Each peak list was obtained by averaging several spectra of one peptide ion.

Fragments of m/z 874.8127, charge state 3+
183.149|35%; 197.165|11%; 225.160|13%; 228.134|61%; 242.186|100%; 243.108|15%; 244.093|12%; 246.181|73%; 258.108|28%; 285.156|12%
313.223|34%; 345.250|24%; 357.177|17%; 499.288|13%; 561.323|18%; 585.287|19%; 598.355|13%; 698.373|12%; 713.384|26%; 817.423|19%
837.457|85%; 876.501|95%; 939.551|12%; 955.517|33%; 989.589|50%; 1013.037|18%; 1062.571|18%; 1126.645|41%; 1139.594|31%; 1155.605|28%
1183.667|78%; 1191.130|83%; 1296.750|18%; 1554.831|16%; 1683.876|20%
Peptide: LKAGEVDLLEEELGHLTTLTDVVK (confidence 0.99)
Modifications: none
Elemental formula: C116H196N28O40
Calculated monoisotopic mass: 2621.4164 Da
Matched intensity: 75%
Bonds covered: 15 of 23
Source protein: Chemotaxis protein CheA (cheA, P07363)
Species: Escherichia coli
Order not fixed by the main ion series: L1-K2, G4-E5, T17-L19, T20-D21, V23-K24
Interpreted peaks: y2 (246.18), y3 (345.25), y5 (561.32), y8 (876.50), y9 (989.59), y10 (1126.65), y11 (1183.67), y12 (1296.75), y14 (1554.83), y15 (1683.88), y18^2+ (1013.04), y19^2+ (1062.57), y21^2+ (1155.61), y22^2+ (1191.13), b2 (242.19), b3 (313.22), b5 (499.29), b6 (598.36), b7 (713.38), b9 (939.55), b15^2+ (817.42), b21^2+ (1139.59), b2-NH3 (225.16), internal AGE (258.11), internal AGEV (357.18)

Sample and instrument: In terms of species, the sample is from Escherichia coli. Method used for fragmentation: HCD.